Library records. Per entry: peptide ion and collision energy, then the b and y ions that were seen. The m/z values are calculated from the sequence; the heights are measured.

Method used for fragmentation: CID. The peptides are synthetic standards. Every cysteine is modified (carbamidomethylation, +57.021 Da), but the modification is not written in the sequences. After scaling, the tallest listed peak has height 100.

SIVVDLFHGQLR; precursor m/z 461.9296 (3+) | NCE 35
201.123 48 b2
300.192 11 b3
399.260 2 b4
435.751 5 y7^2
493.264 9 y8^2
542.799 41 y9^2
592.333 100 y10^2

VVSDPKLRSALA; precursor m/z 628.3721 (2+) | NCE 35
199.144 9 b2
203.139 1 y2
286.176 4 b3
313.679 1 b6^2
370.221 2 b7^2
379.748 2 y7^2
401.203 12 b4
428.274 82 y8^2
448.272 4 b8^2
485.788 9 y9^2
491.788 5 b9^2
498.256 4 b5
517.309 11 y5
527.306 26 b10^2
529.304 44 y10^2
578.838 16 y11^2
583.848 100 b11^2
630.393 2 y6
739.435 6 b7
758.488 6 y7
855.541 82 y8
895.536 2 b8
970.568 6 y9
982.568 1 b9
1053.605 30 b10
1057.600 18 y10
1156.668 1 y11

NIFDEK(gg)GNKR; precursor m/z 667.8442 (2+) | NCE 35
228.134 7 b2
303.214 3 y2
358.712 2 y5^2
375.203 9 b3
417.257 3 y3
423.233 7 y6^2
459.719 2 b7^2
474.278 21 y4
480.746 9 y7^2
490.230 6 b4
516.741 2 b8^2
554.281 100 y8^2
580.788 2 b9^2
610.823 48 y9^2
619.272 7 b5
716.416 22 y5
845.459 26 y6
861.410 4 b6
918.432 2 b7
960.486 21 y7
1032.474 3 b8
1107.554 40 y8
1160.569 5 b9

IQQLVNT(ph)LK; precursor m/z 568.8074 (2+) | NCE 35
242.150 100 b2
260.197 8 y2
327.665 2 y5^2
370.208 45 b3
384.207 2 y6^2
441.211 16 y3
448.236 10 y7^2
483.293 29 b4
512.265 46 y8^2
555.254 56 y4
582.361 15 b5
654.322 64 y5
696.404 9 b6
767.406 85 y6
877.418 69 b7
895.465 33 y7
990.502 7 b8

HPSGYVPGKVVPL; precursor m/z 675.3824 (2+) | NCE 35
229.155 57 y2
235.119 49 b2
328.223 8 y3
511.775 8 b10^2
555.386 5 y5
558.327 5 y11^2
561.309 38 b11^2
606.853 46 y12^2
609.835 22 b12^2
612.408 11 y6
641.304 57 b6
709.461 27 y7
738.357 3 b7
808.529 5 y8
923.473 8 b9
1022.542 11 b10
1028.614 16 y10
1115.646 100 y11
1121.610 92 b11
1212.699 5 y12

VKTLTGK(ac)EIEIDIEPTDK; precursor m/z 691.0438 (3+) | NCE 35
228.171 3 b2
329.218 1 b3
363.187 2 y3
409.201 2 y7^2
442.302 9 b4
450.263 4 b8^2
460.240 51 y4
465.743 15 y8^2
506.806 10 b9^2
530.264 3 y9^2
543.350 10 b5
571.327 63 b10^2
586.806 6 y10^2
589.283 49 y5
600.372 4 b6
627.869 30 b11^2
651.327 3 y11^2
702.367 38 y6
736.380 3 y12^2
741.924 13 b13^2
764.891 5 y13^2
770.477 10 b7
806.446 40 b14^2
815.415 6 y14^2
817.394 100 y7
854.972 1 b15^2
899.520 17 b8
905.496 4 b16^2
922.480 9 y16^2
930.478 58 y8
963.009 7 b17^2
986.528 2 y17^2
1012.604 20 b9
1059.520 30 y9
1141.646 19 b10
1172.604 3 y10
1254.730 3 b11
1301.647 3 y11
1369.757 2 b12

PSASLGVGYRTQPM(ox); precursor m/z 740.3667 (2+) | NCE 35
256.129 4 b3
263.106 35 y2
343.161 10 b4
391.165 1 y3
434.703 5 y7^2
456.245 13 b5
484.237 1 y8^2
492.212 5 y4
512.748 12 y9^2
513.267 12 b6
545.288 1 b11^2
569.290 8 y10^2
609.317 17 b12^2
612.335 36 b7
648.313 52 y5
657.844 49 b13^2
669.357 27 b8
811.377 27 y6
832.420 22 b9
868.398 100 y7
967.467 34 y8
988.521 19 b10
1024.488 56 y9
1089.569 6 b11
1137.572 14 y10
1217.627 83 b12
1224.604 8 y11
1295.641 5 y12

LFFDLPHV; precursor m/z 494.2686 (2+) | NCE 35
233.145 39 y4^2
255.145 1 y2
261.160 36 b2
352.198 7 y3
364.192 4 y6^2
408.228 5 b3
435.729 10 b7^2
437.727 3 y7^2
465.282 12 y4
523.255 3 b4
580.309 13 y5
636.339 4 b5
727.377 100 y6
874.446 4 y7

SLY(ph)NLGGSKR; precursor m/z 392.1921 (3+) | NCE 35
175.119 2 y1
201.123 6 b2
252.648 2 y5^2
366.212 3 y7^2
447.267 2 y4
487.726 100 y8^2
504.289 4 y5
544.268 6 y9^2
558.196 2 b4

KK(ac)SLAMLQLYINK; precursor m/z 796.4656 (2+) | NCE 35
261.156 25 y2
299.208 24 b2
374.240 25 y3
386.240 6 b3
407.746 3 b7^2
471.776 9 b8^2
499.324 15 b4
511.789 1 y8^2
528.318 20 b9^2
537.303 56 y4
570.361 19 b5
609.849 8 b10^2
647.365 2 y11^2
650.387 35 y5
666.391 8 b11^2
701.401 29 b6
723.413 11 b12^2
732.418 61 y12^2
778.446 63 y6
814.486 28 b7
891.530 44 y7
942.544 32 b8
1022.570 55 y8
1055.628 56 b9
1093.607 59 y9
1206.692 29 y10
1218.692 56 b10
1293.724 100 y11
1331.776 65 b11
1445.818 14 b12
1463.829 48 y12

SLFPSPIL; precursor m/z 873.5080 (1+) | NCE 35
342.239 23 y3
348.192 2 b3
429.271 4 y4
526.324 100 y5
532.277 8 b5
629.329 3 b6
673.392 31 y6
742.413 47 b7
786.476 2 y7

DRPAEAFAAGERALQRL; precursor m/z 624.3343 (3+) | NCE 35
272.135 6 b2
378.746 6 y6^2
542.815 8 y10^2
569.268 6 b5
600.383 6 y5
640.305 3 b6
651.867 11 y12^2
716.389 6 y13^2
728.371 3 b14^2
751.907 6 y14^2
787.373 3 b7
792.400 11 b15^2
800.434 100 y15^2
858.410 3 b8

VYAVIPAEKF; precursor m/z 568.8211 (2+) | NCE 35
166.086 2 y1
263.139 36 b2
294.181 9 y2
334.176 30 b3
423.224 2 y3
433.245 37 b4
437.755 2 y8^2
486.282 9 b9^2
494.261 2 y4
519.287 8 y9^2
546.329 73 b5
591.314 100 y5
643.381 2 b6
704.398 61 y6
714.419 2 b7
803.466 28 y7
843.461 14 b8
874.503 81 y8
971.556 17 b9
1037.567 3 y9

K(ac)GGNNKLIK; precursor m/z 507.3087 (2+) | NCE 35
147.113 4 y1
200.103 10 b4^2
228.134 100 b2
285.156 17 b3
321.172 6 b6^2
377.714 2 b7^2
393.745 26 y7^2
399.199 5 b4
422.256 51 y8^2
434.256 36 b8^2
501.376 3 y4
513.242 8 b5
615.419 3 y5
641.337 9 b6
754.421 2 b7
786.483 75 y7
843.505 80 y8
867.505 57 b8